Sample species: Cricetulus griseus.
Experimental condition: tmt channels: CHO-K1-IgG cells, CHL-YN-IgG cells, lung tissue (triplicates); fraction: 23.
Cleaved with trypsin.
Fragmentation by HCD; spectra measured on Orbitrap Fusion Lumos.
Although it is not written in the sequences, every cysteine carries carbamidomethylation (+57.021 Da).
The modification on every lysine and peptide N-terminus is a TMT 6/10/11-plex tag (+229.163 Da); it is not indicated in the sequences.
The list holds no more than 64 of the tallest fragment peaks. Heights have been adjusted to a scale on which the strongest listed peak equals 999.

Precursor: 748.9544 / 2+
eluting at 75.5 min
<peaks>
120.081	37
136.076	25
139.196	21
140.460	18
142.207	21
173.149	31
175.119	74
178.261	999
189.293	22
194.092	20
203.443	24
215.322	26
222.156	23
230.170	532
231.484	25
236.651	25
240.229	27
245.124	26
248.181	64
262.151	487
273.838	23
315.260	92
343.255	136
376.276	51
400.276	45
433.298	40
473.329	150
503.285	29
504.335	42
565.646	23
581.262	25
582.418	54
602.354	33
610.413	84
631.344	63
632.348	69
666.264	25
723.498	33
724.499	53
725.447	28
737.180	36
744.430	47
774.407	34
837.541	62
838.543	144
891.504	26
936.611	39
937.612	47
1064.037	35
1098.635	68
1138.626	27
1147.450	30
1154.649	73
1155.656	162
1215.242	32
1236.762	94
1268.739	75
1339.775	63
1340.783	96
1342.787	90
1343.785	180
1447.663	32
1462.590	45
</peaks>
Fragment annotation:
175.119: y1
262.151: y2
774.407: y7
1154.649: y11
343.255: b1
400.276: b2
610.413: b4
723.498: b5
837.541: b6
936.611: b7
245.124: y2-NH3
315.260: a1
582.418: a4
230.170: intact tag
Peptide candidates:
1. LGPLLNVLADSR (99%)
Calculated mass: 1495.8925 Da; Mass error: +1.2 ppm; Bond coverage: 8 of 11; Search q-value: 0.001; Neutral mass: 1495.894 Da; Order not shown by the fragments: P3-L4, L8-D10